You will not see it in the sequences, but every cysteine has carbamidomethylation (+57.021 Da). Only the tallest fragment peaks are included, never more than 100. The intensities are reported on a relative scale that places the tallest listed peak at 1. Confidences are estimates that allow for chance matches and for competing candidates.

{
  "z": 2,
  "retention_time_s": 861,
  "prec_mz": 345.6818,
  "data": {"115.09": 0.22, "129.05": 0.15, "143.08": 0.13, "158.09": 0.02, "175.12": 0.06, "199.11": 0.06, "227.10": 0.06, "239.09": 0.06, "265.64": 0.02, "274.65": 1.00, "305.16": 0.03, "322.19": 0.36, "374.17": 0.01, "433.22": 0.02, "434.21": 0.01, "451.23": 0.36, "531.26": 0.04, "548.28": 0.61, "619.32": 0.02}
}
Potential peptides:
- AAPEFR	high, 99%
Precursor error: -0.9 ppm
Residues whose order the peaks leave open: none
What each peak is: 175.12 -> y_1, 322.19 -> y_2, 451.23 -> y_3, 548.28 -> y_4, 274.65 -> y_4++, 619.32 -> y_5, 143.08 -> b_2, 158.09 -> y_1-NH3, 305.16 -> y_2-NH3, 433.22 -> y_3-H2O, 531.26 -> y_4-NH3, 265.64 -> y_4-H2O++, 115.09 -> a_2, 199.11 -> int(PE-CO), 227.10 -> int(PE), 374.17 -> int(PEF)

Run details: This one is from Homo sapiens. Fragmentation was done with HCD.